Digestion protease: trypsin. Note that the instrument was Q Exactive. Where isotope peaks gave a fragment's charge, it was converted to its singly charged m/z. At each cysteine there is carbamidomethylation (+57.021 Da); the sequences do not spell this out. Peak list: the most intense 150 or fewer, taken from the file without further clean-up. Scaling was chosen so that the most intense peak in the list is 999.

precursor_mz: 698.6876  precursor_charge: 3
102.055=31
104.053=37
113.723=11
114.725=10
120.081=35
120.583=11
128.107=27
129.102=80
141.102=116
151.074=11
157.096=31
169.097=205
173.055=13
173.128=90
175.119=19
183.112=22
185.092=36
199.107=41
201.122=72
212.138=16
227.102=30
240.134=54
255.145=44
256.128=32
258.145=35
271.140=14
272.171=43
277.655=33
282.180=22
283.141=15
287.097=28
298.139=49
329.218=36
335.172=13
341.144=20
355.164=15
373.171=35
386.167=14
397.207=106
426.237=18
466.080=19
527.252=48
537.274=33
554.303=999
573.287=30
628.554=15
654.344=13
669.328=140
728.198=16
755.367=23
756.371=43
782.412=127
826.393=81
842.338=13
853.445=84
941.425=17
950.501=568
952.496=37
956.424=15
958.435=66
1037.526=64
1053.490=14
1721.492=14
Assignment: VTGVDTVDGNVSPAIDPNAPR
Posterior probability: 0.99
Modified residues: none
Formula: C88H144N26O33
Explained intensity: 84%
Backbone bonds with an ion: 13 of 20
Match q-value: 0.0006
Residues whose order the peaks leave open: V1-T2, V4-T6, V7-D8, G9-N10, P17-A19
Peak annotations: 129.102 is int(GV-CO), 141.102 is int(PA-CO), 157.096 is int(GV), 169.097 is int(PA), 173.055 is int(DG), 173.128 is a2, 175.119 is y1, 183.112 is b2-H2O, 185.092 is int(SP), 201.122 is b2, 240.134 is b3-H2O, 255.145 is y2-NH3, 256.128 is int(SPA), 258.145 is b3, 271.140 is int(GNV), 272.171 is y2, 277.655 is y5²⁺, 282.180 is int(PAI), 283.141 is int(PNA), 287.097 is int(DGN), 335.172 is y6²⁺, 373.171 is int(TGVD), 386.167 is int(VDGN), 397.207 is int(PAID), 537.274 is y5-NH3, 554.303 is y5, 573.287 is b6, 654.344 is y13²⁺, 669.328 is y6, 782.412 is y7, 826.393 is b9-H2O, 853.445 is y8, 941.425 is b10-NH3, 950.501 is y9, 958.435 is b10, 1037.526 is y10